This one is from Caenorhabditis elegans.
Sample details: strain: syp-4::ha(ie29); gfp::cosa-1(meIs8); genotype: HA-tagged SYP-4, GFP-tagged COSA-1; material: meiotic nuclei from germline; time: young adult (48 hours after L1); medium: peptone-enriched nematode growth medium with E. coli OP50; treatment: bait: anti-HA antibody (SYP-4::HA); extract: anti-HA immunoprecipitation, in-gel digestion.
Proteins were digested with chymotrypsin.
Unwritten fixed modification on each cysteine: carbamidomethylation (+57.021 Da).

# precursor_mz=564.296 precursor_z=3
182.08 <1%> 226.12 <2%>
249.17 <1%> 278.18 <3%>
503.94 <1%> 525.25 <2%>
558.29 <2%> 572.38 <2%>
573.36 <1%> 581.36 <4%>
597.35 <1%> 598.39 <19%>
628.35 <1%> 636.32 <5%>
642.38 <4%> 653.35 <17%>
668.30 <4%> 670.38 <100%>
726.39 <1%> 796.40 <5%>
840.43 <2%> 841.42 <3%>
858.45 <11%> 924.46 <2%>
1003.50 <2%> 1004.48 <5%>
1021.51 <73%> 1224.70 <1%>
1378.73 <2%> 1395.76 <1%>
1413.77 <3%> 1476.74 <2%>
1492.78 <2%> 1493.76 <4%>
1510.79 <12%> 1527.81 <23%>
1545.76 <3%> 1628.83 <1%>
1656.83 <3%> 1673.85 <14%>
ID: KNRRDPQKSRENY
Probability correct: 0.99
PTMs: none; Theoretical neutral mass: 1689.8659 Da; Matched intensity: 67%; Cleavages seen: 7 of 12; Species: Caenorhabditis elegans
Peak labels:
  182.08 y_1
  226.12 b_2-17
  278.18 b_4^2+
  558.29 prec-18^3+
  597.35 PQKSR internal
  642.38 a_5
  653.35 b_5-17
  668.30 y_5
  670.38 b_5
  726.39 PQKSRE internal
  796.40 y_6
  924.46 y_7
  1003.50 y_8-18
  1004.48 y_8-17
  1021.51 y_8
  1378.73 b_11-17
  1395.76 b_11
  1492.78 b_12-17
  1545.76 y_12-17